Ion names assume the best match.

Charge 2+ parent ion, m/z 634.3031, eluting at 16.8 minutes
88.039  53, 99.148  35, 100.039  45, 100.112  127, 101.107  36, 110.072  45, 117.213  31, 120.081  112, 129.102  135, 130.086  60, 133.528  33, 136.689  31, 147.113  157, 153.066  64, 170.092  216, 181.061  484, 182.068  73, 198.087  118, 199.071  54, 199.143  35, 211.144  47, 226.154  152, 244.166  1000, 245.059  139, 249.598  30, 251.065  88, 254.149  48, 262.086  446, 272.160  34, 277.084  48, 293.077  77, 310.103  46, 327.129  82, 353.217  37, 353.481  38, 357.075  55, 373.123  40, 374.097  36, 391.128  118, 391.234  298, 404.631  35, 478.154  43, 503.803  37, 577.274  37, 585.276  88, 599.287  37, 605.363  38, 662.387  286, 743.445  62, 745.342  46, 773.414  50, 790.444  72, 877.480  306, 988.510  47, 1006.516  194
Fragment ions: 147.113 y1 +K, 244.166 y2 +P, 391.234 y3 +F, 605.363 y5 +TL, 662.387 y6 +G, 790.444 y7 +Q, 877.480 y8 +S, 1006.516 y9 +E, 577.274 y10^2 +M(+15.99), 262.086 b2 +NM(+15.99), 391.128 b3 +E, 478.154 b4 +S, 129.102 y1-18, 130.086 y1-17, 226.154 y2-18, 773.414 y7-17, 988.510 y9-18, 198.087 b2-64, 245.059 b2-17, 327.129 b3-64, 373.123 b3-18, 374.097 b3-17, 254.149 internal-GTL-18, 272.160 internal-GTL, 277.084 internal-M(+15.99)E, 101.107 Imm-K, 120.081 Imm-F
Rank 1: NM(+15.99)ESQGTLFPK
Match confidence: confident
Modified residues: oxidation on M2 | Explained intensity: 67% | Cleavages seen: 9 of 10 | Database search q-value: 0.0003 | Neutral mass: 1266.592 Da | Stretches of unproven order: T7-L8

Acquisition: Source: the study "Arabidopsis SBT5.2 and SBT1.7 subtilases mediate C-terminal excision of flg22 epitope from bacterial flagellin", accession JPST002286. Protein cleavage by trypsin. Fragmentation was carried out by HCD, with Q Exactive as the instrument.